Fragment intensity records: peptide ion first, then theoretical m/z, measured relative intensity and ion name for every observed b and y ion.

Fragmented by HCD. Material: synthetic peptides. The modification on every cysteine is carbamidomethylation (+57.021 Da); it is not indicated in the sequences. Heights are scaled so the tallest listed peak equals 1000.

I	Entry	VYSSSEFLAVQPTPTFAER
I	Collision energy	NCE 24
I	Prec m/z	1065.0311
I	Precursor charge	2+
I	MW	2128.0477
175.119 ... 30 [y1]; 263.139 ... 20 [b2]; 304.162 ... 20 [y2]; 350.171 ... 10 [b3]
375.199 ... 40 [y3]; 522.267 ... 20 [y4]; 653.278 ... 40 [b6]; 720.367 ... 150 [y6]
800.346 ... 70 [b7]; 821.415 ... 80 [y7]; 913.430 ... 100 [b8]; 918.468 ... 1000 [y8]
984.467 ... 220 [b9]; 1046.526 ... 690 [y9]; 1083.536 ... 160 [b10]; 1145.595 ... 370 [y10]
1211.594 ... 80 [b11]; 1216.632 ... 390 [y11]; 1329.716 ... 140 [y12]; 1476.785 ... 80 [y13]
1605.827 ... 20 [y14]; 1692.859 ... 10 [y15]; 1866.923 ... 10 [y17]
//

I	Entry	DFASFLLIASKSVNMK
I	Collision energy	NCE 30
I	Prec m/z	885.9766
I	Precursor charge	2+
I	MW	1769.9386
147.113 ... 267 [y1]; 263.103 ... 500 [b2]; 278.153 ... 233 [y2]; 334.140 ... 300 [b3]
392.196 ... 100 [y3]; 421.172 ... 133 [b4]; 568.240 ... 167 [b5]; 578.297 ... 100 [y5]
602.360 ... 100 [y11++]; 675.894 ... 133 [y12++]; 681.324 ... 500 [b6]; 706.392 ... 133 [y6]
719.410 ... 133 [y13++]; 754.929 ... 133 [y14++]; 793.424 ... 600 [y7]; 794.408 ... 500 [b7]
864.461 ... 1000 [y8]; 907.492 ... 100 [b8]; 977.545 ... 933 [y9]; 978.529 ... 400 [b9]
1090.629 ... 1000 [y10]; 1203.713 ... 433 [y11]
//

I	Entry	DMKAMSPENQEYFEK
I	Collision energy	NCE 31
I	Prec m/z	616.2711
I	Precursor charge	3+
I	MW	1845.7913
147.113 ... 260 [y1]; 247.075 ... 50 [b2]; 276.155 ... 240 [y2]; 358.169 ... 50 [y5++]
375.170 ... 90 [b3]; 381.170 ... 110 [b7++]; 423.224 ... 490 [y3]; 446.207 ... 260 [b4]
566.742 ... 60 [b10++]; 577.247 ... 480 [b5]; 586.287 ... 590 [y4]; 592.267 ... 450 [y9++]
635.783 ... 40 [y10++]; 664.279 ... 1000 [b6]; 715.330 ... 630 [y5]; 761.332 ... 40 [b7]
843.388 ... 300 [y6]; 890.375 ... 330 [b8]; 957.431 ... 780 [y7]; 1086.474 ... 110 [y8]
//

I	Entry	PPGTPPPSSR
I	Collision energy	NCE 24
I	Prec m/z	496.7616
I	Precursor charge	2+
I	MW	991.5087
175.119 ... 30 [y1]; 195.113 ... 70 [b2]; 252.134 ... 20 [b3]; 320.674 ... 260 [y6++]
353.182 ... 530 [b4]; 371.198 ... 20 [y7++]; 448.235 ... 1000 [y9++]; 543.289 ... 100 [y5]
640.341 ... 980 [y6]; 741.389 ... 70 [y7]; 798.410 ... 280 [y8]; 895.463 ... 300 [y9]
//

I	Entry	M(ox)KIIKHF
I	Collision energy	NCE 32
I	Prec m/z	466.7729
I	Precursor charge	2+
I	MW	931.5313
166.086 ... 160 [y1]; 276.138 ... 260 [b2]; 303.145 ... 1000 [y2]; 384.233 ... 120 [b6++]
389.222 ... 340 [b3]; 431.240 ... 170 [y3]; 502.306 ... 170 [b4]; 544.324 ... 190 [y4]
630.401 ... 120 [b5]; 657.408 ... 360 [y5]; 785.503 ... 80 [y6]
//

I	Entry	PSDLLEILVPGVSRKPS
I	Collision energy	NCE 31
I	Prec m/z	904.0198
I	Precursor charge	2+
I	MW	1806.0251
185.092 ... 20 [b2]; 203.103 ... 80 [y2]; 300.119 ... 190 [b3]; 331.198 ... 10 [y3]
413.203 ... 210 [b4]; 526.287 ... 150 [b5]; 574.331 ... 40 [y5]; 655.330 ... 300 [b6]
673.399 ... 10 [y6]; 730.421 ... 30 [y7]; 768.414 ... 260 [b7]; 827.473 ... 1000 [y8]
881.498 ... 200 [b8]; 926.542 ... 260 [y9]; 980.566 ... 90 [b9]; 1039.626 ... 270 [y10]
1152.710 ... 120 [y11]; 1281.753 ... 140 [y12]; 1394.837 ... 50 [y13]
//

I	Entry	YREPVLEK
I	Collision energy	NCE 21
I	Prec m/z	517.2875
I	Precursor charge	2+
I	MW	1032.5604
147.113 ... 500 [y1]; 276.155 ... 350 [y2]; 320.172 ... 60 [b2]; 389.239 ... 160 [y3]
444.235 ... 80 [b7++]; 449.214 ... 100 [b3]; 585.361 ... 140 [y5]; 645.336 ... 270 [b5]
714.403 ... 100 [y6]; 758.420 ... 660 [b6]; 887.462 ... 1000 [b7]
//

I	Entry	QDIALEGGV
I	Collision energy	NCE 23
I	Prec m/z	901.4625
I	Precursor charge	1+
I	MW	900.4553
244.093 ... 115 [b2]; 357.177 ... 344 [b3]; 361.172 ... 125 [y4]; 428.214 ... 719 [b4]
474.256 ... 406 [y5]; 541.298 ... 688 [b5]; 545.293 ... 427 [y6]; 658.377 ... 167 [y7]
670.341 ... 1000 [b6]; 727.362 ... 375 [b7]; 784.384 ... 812 [b8]
//